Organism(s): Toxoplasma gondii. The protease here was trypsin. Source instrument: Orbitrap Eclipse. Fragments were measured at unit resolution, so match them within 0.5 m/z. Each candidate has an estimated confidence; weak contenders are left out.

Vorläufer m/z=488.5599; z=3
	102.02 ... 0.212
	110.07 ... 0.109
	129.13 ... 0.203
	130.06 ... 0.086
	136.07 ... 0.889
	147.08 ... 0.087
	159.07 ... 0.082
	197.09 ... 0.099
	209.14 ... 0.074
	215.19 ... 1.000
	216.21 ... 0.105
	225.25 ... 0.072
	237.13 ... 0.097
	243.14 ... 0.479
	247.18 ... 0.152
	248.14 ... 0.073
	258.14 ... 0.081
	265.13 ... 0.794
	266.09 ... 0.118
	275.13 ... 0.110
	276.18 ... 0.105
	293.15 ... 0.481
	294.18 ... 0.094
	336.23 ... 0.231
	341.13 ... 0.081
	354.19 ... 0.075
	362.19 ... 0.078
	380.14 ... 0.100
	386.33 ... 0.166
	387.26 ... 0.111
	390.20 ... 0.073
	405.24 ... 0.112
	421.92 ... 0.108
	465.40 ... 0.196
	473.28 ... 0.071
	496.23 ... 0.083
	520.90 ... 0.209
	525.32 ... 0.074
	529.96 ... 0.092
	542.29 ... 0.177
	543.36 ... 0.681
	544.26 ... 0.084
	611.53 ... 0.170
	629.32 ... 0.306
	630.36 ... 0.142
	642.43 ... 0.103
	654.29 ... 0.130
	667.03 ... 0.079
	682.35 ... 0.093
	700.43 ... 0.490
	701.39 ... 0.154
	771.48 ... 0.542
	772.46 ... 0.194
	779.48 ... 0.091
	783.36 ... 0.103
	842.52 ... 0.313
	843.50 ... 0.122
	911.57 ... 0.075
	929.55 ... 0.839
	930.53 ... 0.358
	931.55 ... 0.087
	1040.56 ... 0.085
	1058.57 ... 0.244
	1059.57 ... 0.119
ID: LEYESAAASHEEK
Confidence: confident
Not ruled out: none found
PTMs: none | Calculated monoisotopic mass: 1462.6576 Da | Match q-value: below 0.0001 | Protein's organism: Toxoplasma gondii | Order not shown by the fragments: L1-E2
Fragment matches:
147.08	y1+
405.24	y3+
542.29	y4+
629.32	y5+
700.43	y6+
771.48	y7+
386.33	y7++
842.52	y8+
421.92	y8++
929.55	y9+
465.40	y9++
1058.57	y10+
529.96	y10++
611.53	y11++
243.14	b2+
525.32	y4-NH3+
911.57	y9-H2O+
1040.56	y10-H2O+
667.03	y12-H2O++
225.25	b2-H2O+
215.19	a2+
258.14	y7+++ or y2-H2O+
110.07	H immonium
136.07	Y immonium
630.36	y5+ iso1
701.39	y6+ iso1
772.46	y7+ iso1
843.50	y8+ iso1
930.53	y9+ iso1